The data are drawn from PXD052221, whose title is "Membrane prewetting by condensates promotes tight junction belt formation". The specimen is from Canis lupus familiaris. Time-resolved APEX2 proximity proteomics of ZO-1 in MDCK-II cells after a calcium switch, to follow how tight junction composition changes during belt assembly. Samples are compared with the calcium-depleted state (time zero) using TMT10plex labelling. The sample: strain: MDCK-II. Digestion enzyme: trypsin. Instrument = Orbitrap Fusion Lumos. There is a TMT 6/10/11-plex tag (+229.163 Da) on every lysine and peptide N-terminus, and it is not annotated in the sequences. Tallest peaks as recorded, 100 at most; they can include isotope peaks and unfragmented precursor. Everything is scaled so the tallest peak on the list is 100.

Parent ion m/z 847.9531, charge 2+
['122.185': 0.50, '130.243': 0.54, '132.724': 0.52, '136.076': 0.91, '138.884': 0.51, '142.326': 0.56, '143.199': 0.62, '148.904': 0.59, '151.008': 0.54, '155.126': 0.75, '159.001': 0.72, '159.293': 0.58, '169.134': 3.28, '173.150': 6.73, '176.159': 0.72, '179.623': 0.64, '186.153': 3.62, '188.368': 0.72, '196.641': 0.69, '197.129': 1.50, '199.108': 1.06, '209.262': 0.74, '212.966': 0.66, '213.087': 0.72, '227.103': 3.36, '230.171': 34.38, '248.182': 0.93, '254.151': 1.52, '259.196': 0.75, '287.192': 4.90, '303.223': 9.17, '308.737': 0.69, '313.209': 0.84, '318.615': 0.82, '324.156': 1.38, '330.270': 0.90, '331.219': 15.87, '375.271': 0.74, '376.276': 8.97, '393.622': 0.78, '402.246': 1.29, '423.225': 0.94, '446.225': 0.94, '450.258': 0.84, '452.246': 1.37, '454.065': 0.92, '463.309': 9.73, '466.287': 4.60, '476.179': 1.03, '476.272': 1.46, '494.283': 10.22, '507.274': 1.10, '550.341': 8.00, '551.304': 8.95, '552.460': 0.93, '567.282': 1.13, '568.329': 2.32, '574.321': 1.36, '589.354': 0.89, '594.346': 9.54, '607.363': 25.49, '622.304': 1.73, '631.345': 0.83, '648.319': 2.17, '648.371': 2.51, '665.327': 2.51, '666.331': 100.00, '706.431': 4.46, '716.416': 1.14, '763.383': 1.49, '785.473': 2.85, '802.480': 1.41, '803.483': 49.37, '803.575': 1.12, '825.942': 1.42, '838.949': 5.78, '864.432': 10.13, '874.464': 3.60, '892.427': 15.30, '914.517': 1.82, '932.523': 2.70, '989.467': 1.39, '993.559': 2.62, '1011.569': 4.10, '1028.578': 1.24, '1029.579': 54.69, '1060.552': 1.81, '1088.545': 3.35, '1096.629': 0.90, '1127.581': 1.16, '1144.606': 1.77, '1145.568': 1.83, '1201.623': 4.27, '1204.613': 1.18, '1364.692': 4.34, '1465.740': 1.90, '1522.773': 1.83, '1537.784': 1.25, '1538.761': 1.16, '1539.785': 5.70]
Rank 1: TYGDPEPVGSSK
ID confidence: very strong
Modifications: only the fixed ones
Matched intensity: 83%
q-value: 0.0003
Organism: Canis lupus
Measured neutral mass: 1693.892 Da
Residues the ladder does not order: none
Peaks accounted for:
m/z 136.076: imm Y
m/z 169.134: PV-CO internal
m/z 197.129: PV internal
m/z 199.108: PE-CO internal
m/z 213.087: DP internal
m/z 227.103: PE internal
m/z 230.171: tag ion
m/z 254.151: PVG internal
m/z 303.223: a1
m/z 324.156: PEP internal
m/z 331.219: b1
m/z 376.276: y1
m/z 402.246: y6 2+
m/z 423.225: PEPV internal
m/z 463.309: y2
m/z 466.287: a2
m/z 476.272: b2-H2O
m/z 494.283: b2
m/z 550.341: y3
m/z 551.304: b3
m/z 567.282: PEPVGS internal
m/z 589.354: y4-H2O
m/z 607.363: y4
m/z 648.319: b4-H2O
m/z 666.331: b4
m/z 706.431: y5
m/z 763.383: b5
m/z 785.473: y6-H2O
m/z 803.483: y6
m/z 838.949: p-H2O 2+
m/z 864.432: a6
m/z 892.427: b6
m/z 914.517: y7-H2O
m/z 932.523: y7
m/z 1011.569: y8-H2O
m/z 1029.579: y8
m/z 1060.552: a8
m/z 1088.545: b8
m/z 1127.581: y9-NH3
m/z 1144.606: y9
m/z 1145.568: b9
m/z 1201.623: y10
m/z 1364.692: y11